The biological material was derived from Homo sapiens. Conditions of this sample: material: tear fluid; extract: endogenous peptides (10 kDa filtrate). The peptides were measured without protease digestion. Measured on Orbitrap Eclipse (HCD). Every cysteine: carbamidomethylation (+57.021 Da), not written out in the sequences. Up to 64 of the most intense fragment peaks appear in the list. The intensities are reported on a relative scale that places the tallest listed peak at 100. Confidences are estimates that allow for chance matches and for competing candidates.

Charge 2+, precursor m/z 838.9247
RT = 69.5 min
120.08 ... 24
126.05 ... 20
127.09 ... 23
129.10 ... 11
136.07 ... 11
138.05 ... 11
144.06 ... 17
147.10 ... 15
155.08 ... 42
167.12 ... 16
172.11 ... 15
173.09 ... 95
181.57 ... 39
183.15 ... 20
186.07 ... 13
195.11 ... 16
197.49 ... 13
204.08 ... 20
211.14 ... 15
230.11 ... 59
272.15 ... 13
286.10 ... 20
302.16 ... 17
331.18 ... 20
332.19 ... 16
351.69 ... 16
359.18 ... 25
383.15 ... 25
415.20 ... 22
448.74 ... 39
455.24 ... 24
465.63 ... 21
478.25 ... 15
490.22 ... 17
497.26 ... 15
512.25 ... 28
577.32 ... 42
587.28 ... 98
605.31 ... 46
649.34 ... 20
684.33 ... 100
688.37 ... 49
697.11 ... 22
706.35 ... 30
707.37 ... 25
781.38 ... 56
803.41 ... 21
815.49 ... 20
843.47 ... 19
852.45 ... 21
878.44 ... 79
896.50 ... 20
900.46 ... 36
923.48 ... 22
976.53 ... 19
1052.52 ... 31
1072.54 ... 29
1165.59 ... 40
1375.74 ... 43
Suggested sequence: FGPGFVPPPPPPPYGPG
Confidence in the match: near certain
Mods: none; Formula: C85H113N17O19; Monoisotopic mass: 1675.8399 Da; Bond coverage: 9 of 16; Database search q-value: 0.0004; Source protein: Submaxillary gland androgen-regulated protein 3B (SMR3B, P02814); Position in protein: 41-57; Residues the ladder does not order: F1-G4, F5-V6, P13-Y14, P16-G17
Peaks accounted for: [(120.08, "immonium F"), (136.07, "immonium Y"), (155.08, "y2-H2O"), (173.09, "y2"), (230.11, "y3"), (359.18, "b4"), (415.20, "internal PPYG"), (490.22, "y5"), (512.25, "internal PPPYG"), (587.28, "y6"), (605.31, "b6"), (684.33, "y7"), (781.38, "y8"), (878.44, "y9"), (1072.54, "y11")]